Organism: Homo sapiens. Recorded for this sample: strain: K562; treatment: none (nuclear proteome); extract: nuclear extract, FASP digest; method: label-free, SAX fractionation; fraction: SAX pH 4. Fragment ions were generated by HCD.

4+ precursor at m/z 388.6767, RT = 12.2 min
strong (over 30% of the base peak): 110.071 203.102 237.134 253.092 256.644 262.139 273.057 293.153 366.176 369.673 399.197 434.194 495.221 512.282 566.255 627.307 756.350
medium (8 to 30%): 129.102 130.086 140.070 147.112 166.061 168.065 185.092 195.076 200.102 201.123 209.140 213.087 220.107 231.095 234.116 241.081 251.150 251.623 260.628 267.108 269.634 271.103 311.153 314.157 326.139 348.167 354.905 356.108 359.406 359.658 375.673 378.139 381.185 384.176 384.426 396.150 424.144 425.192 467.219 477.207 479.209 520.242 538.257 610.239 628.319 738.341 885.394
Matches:
1. VHEEATEEDIHDK, 99%
Elemental formula: C64H98N18O27 | Calculated mass: 1550.6849 Da | Mass error: -4.6 ppm | Intensity explained: 69% | Organism: Homo sapiens | Observed mass: 1550.678 Da
Fragment matches:
110.071 → imm(H)
129.102 → y1-18
130.086 → y1-17
147.112 → y1
200.102 → y3^2
203.102 → internal TE-28
209.140 → a2
213.087 → internal TE-18
231.095 → internal TE
237.134 → b2
251.150 → internal IH
253.092 → internal HD
256.644 → y4^2
262.139 → y2
267.108 → internal HE
314.157 → y5^2
348.167 → b3-18
366.176 → b3
369.673 → y6-18^2
378.139 → internal HEE-18
381.185 → y3-18
384.176 → precursor-18^4
384.426 → precursor-18^4+i
396.150 → internal HEE
399.197 → y3
434.194 → y7-18^2
477.207 → b4-18
495.221 → b4
512.282 → y4
538.257 → a5
566.255 → b5
627.307 → y5
738.341 → y6-18
756.350 → y6
885.394 → y7